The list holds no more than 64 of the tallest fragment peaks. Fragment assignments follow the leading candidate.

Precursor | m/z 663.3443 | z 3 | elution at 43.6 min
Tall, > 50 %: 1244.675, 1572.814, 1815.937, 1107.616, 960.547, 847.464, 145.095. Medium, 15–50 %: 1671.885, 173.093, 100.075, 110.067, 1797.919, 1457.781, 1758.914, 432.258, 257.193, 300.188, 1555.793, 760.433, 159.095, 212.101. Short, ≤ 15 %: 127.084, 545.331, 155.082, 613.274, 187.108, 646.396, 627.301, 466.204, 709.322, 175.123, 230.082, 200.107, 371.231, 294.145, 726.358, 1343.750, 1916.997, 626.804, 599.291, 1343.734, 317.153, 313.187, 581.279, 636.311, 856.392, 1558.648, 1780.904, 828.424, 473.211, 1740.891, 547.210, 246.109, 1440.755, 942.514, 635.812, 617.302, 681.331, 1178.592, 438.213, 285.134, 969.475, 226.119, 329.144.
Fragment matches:
a2	145.095
b2-H2O	155.082
b2	173.093
int(SV)	187.108
b3-H2O	212.101
int(TGS)	246.109
int(HF)	285.134
int(VN[Deamidated]N)	329.144
int(ISGI)	371.231
y4	432.258
int(N[Deamidated]NVH)	466.204
y6	646.396
y7	760.433
y8	847.464
y9	960.547
y10	1107.616
y11	1244.675
y12	1343.750
y13-NH3	1440.755
y13	1457.781
y14-NH3	1555.793
y14	1572.814
y15	1671.885
y16-H2O	1740.891
y16	1758.914
y17-H2O	1797.919
y17	1815.937
y18	1916.997
Candidate peptides:
- ATGSVN[Deamidated]NVHFLSNTISGIR	80%
- ATGSVNN[Deamidated]VHFLSNTISGIR	20%
The fragments leave the site open.

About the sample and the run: The digesting enzyme was trypsin.